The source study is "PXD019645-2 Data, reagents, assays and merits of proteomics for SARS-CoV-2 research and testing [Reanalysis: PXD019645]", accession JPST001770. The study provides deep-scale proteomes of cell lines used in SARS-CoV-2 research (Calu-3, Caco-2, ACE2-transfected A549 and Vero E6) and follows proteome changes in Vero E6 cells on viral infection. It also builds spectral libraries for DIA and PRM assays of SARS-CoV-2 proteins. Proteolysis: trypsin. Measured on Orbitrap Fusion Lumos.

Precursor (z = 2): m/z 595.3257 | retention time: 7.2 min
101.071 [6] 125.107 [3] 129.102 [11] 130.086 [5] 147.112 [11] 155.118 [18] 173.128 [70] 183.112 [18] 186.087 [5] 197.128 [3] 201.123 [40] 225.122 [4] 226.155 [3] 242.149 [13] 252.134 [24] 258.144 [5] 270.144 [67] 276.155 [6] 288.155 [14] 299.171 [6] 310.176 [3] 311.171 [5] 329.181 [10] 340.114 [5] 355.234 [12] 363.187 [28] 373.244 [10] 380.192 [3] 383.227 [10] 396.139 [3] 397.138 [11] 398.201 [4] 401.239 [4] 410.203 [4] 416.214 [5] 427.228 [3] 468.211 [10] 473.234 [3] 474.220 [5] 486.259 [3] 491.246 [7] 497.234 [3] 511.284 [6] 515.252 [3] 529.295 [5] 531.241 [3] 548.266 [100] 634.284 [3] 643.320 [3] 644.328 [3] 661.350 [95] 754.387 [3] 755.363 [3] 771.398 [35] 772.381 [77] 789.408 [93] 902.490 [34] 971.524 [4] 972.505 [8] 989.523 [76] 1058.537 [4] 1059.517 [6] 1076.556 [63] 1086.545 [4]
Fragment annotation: 147.11 y1 +K; 276.16 y2 +E; 363.19 y3 +S; 491.25 y4 +Q; 548.27 y5 +G; 661.35 y6 +L; 789.41 y7 +Q; 902.49 y8 +I; 989.52 y9 +S; 1076.56 y10 +S; 201.12 b2 +LS; 288.16 b3 +S; 401.24 b4 +I; 529.30 b5 +Q; 129.10 y1-H2O; 130.09 y1-NH3; 258.14 y2-H2O; 473.23 y4-H2O; 474.22 y4-NH3; 531.24 y5-NH3; 644.33 y6-NH3; 771.40 y7-H2O; 772.38 y7-NH3; 972.51 y9-NH3; 486.26 y9-H2O++; 1058.54 y10-H2O; 183.11 b2-H2O; 270.14 b3-H2O; 383.23 b4-H2O; 511.28 b5-H2O; 173.13 a2; 373.24 a4; 186.09 internal GQ; 242.15 internal IQ; 299.17 internal QLG; 311.17 internal SIQ-H2O; 329.18 internal SIQ; 355.23 internal IQL; 416.21 internal SSIQ; 427.23 internal QLGQ; 101.07 Imm-Q
Peptide call: LSSIQLGQSEK, near certain
Elemental formula: C50H88N14O19 | Theoretical neutral mass: 1188.6350 Da | Mass error: +1.5 ppm | Cleavages seen: 10 of 10 | Residues whose order the peaks leave open: none